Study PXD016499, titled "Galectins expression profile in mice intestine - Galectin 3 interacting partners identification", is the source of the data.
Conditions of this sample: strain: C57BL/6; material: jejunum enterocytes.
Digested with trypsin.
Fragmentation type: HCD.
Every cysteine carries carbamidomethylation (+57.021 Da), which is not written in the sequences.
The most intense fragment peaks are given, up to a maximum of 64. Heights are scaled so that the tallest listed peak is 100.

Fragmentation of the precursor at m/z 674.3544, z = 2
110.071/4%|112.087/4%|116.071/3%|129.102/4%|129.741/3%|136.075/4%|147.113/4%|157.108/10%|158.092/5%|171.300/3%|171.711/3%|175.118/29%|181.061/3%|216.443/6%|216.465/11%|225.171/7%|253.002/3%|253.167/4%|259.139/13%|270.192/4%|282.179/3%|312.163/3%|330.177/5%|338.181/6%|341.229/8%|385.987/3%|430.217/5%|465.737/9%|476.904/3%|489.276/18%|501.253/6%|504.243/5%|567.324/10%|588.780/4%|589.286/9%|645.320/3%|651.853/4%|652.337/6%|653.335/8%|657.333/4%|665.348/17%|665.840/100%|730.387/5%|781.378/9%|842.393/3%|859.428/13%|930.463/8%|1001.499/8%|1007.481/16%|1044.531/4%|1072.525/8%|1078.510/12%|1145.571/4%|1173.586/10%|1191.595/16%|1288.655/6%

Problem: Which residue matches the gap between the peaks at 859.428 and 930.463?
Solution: The step is 71.035; alanine (A) has residue mass 71.037 and matches it.

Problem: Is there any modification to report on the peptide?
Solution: No, none to report.

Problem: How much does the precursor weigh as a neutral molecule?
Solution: 1346.694 Da, obtained as 2 × (m/z − 1.00728).

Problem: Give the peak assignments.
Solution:
175.118: y1 +R
489.276: y5
781.378: y7 +YE
1007.481: y9 +PE
504.243: y9²⁺
1078.510: y10 +A
1191.595: y11 +L
270.192: b2 +RL
341.229: b3 +A
567.324: b5 +PE
730.387: b6 +Y
859.428: b7 +E
430.217: b7²⁺
930.463: b8 +A
465.737: b8²⁺
1001.499: b9 +A
501.253: b9²⁺
1173.586: b11 +AT
157.108: y1-H2O
158.092: y1-NH3
259.139: y2-NH3
330.177: y3-NH3
253.167: b2-NH3
842.393: b7-NH3
665.348: parent-H2O²⁺
665.840: parent-NH3²⁺
282.179: int LAP
112.087: Imm-R-NH3
136.075: Imm-Y

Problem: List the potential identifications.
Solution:
1. RLAPEYEAAATR	confident

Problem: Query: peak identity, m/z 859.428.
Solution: That peak, m/z 859.428, is b7: the first 7 residues (RLAPEYE), charge 1+.

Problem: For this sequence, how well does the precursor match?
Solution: theoretical_mz=674.3544; error=0.0 ppm.

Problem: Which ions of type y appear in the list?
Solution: y1, y5, y7, y9, y10 and y11.